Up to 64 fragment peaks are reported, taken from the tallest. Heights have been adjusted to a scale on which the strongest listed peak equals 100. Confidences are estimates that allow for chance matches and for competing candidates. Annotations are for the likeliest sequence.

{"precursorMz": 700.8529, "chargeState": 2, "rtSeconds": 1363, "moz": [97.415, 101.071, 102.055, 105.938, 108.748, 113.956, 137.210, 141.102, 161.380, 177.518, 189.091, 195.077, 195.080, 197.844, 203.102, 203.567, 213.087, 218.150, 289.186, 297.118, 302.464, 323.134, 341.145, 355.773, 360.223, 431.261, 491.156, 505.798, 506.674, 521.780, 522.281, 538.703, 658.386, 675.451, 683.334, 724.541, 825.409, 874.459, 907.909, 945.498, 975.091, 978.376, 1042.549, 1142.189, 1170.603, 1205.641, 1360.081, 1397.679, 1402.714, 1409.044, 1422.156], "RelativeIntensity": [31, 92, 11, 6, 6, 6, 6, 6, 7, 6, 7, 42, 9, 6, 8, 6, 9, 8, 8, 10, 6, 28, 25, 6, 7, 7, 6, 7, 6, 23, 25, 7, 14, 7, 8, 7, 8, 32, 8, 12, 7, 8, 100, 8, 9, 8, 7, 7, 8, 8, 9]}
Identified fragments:
| m/z | ion |
|---|---|
| 218.15 | y2 |
| 289.19 | y3 |
| 360.22 | y4 |
| 431.26 | y5 |
| 658.39 | y7 |
| 874.46 | y9 |
| 945.50 | y10 |
| 1042.55 | y11 |
| 521.78 | y11^2 |
| 1170.60 | y12 |
| 213.09 | b2-18 |
| 341.15 | b3-18 |
| 102.06 | a1 |
| 203.10 | a2 |
| 101.07 | Imm-Q |
| 522.28 | y11^2 isotope |
Sequence: ETQPASENLAAAAK (99%)
Calculated monoisotopic mass: 1399.6943 Da
Order not shown by the fragments: E1-T2, S6-E7, N8-L9, A13-K14

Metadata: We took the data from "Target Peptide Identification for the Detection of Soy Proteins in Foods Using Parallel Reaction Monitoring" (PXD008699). The origin of the sample is Glycine max. Sample details: material: seed (soy ingredient); extract: Tris-HCl urea DTT PVPP buffer, tryptic digest. The proteins had been digested by trypsin. MS2 spectra: HCD, acquired on Q Exactive.